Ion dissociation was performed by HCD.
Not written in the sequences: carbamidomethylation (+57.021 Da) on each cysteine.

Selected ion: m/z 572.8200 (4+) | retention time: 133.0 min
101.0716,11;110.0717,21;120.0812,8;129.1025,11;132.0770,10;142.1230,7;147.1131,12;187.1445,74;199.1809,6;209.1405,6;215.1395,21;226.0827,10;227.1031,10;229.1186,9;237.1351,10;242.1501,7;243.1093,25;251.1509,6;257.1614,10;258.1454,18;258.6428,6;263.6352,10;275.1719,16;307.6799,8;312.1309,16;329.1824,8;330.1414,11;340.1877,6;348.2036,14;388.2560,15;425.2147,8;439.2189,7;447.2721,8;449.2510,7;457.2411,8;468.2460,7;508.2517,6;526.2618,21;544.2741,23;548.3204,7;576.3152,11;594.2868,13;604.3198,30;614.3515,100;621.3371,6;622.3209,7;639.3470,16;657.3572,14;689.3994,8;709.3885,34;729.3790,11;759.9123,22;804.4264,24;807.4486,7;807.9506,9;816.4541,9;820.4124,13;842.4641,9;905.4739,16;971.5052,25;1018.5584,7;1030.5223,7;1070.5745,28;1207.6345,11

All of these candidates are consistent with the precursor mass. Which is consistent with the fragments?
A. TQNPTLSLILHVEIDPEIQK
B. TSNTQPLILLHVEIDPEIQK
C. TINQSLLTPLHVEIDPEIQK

The answer is C. Compare the matched b and y ions: 11 for A, 11 for B and 19 for C.

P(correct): 0.99
Annotation: 147.11 (y1), 275.17 (y2), 388.26 (y3), 614.35 (y5), 307.68 (y5^2), 729.38 (y6), 842.46 (y7), 971.51 (y8), 1070.57 (y9), 1207.63 (y10), 604.32 (y10^2), 709.39 (y12^2), 759.91 (y13^2), 816.45 (y14^2), 215.14 (b2), 329.18 (b3), 457.24 (b4), 544.27 (b5), 657.36 (b6), 129.10 (y1-H2O), 257.16 (y2-H2O), 258.15 (y2-NH3), 807.45 (y14-H2O^2), 526.26 (b5-H2O), 639.35 (b6-H2O), 187.14 (a2), 209.14 (int(HV-CO)), 227.10 (int(PE)), 229.12 (int(VE)), 237.14 (int(HV)), 242.15 (int(IQ)), 243.11 (int(NQ)), 251.15 (int(LH)), 312.13 (int(NQS-H2O)), 330.14 (int(NQS)), 340.19 (int(PEI)), 348.20 (int(PLH)), 447.27 (int(PLHV)), 449.25 (int(TPLH)), 468.25 (int(PEIQ)), 576.32 (int(PLHVE)), 689.40 (int(PLHVEI)), 101.07 (imm. Q), 110.07 (imm. H), 807.95 (y14-H2O^2 13C)